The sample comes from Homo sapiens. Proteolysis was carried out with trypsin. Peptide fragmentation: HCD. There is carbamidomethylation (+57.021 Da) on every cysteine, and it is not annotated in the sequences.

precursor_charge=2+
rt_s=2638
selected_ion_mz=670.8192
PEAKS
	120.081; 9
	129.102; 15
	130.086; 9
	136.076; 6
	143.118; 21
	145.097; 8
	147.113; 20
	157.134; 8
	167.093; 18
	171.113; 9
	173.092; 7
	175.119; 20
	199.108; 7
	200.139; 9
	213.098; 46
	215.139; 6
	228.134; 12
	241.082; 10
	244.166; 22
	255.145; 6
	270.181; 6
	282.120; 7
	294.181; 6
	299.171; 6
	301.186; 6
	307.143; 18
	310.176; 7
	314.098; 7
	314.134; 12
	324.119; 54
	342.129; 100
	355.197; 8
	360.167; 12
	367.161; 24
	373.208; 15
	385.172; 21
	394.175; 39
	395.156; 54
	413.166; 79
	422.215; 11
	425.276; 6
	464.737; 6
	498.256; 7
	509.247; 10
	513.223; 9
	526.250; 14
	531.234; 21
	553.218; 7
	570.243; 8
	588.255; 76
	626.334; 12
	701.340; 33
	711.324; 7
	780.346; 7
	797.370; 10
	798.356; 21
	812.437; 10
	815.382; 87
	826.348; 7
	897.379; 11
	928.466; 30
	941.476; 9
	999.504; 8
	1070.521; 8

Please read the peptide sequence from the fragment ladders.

The precursor at m/z 670.8192, charge 2+, has a neutral mass of 1339.624 Da.

y series from the C-terminal end, starting value H2O + H+ (19.018):
y1 147.113: +128.095 = K
y2 307.143: +160.030 = C(+57.02)
y3 394.175: +87.032 = S
y4 531.234: +137.059 = H
y5 588.255: +57.021 = G
y6 701.340: +113.085 = L/I
y7 815.382: +114.042 = N
y8 928.466: +113.084 = L/I
y9 999.504: +71.038 = A
Gap from the last y ion to MH+: 341.13 = an open gap

b ions, from the N-terminus, starting at a proton (1.007):
b(n) 241.082: +240.075 = an open gap
b(n) 342.129: +101.047 = T
b(n) 413.166: +71.037 = A
b(n) 526.250: +113.084 = L/I

Putting the steps together: {240.075}TALNLGHSCK. This is not a full sequence. I and L are not distinguished.

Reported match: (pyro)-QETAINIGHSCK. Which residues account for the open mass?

The gap of 240.075 is (pyro)-QE, calculated 240.075.
The peptide's calculated mass is 1339.619 Da.

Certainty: 99%
Peak labels: 147.11: y1 | 307.14: y2 | 394.18: y3 | 531.23: y4 | 588.26: y5 | 701.34: y6 | 815.38: y7 | 928.47: y8 | 464.74: y8++ | 999.50: y9 | 241.08: b2 | 342.13: b3 | 413.17: b4 | 526.25: b5 | 129.10: y1-H2O | 130.09: y1-NH3 | 513.22: y4-H2O | 570.24: y5-H2O | 797.37: y7-H2O | 798.36: y7-NH3 | 324.12: b3-H2O | 395.16: b4-H2O | 314.13: a3 | 385.17: a4 | 498.26: a5 | 143.12: internal-IG-CO | 145.10: internal-TA-CO | 171.11: internal-IG | 173.09: internal-TA | 200.14: internal-IN-CO | 228.13: internal-IN | 282.12: internal-GHS | 299.17: internal-AIN | 422.22: internal-NIGH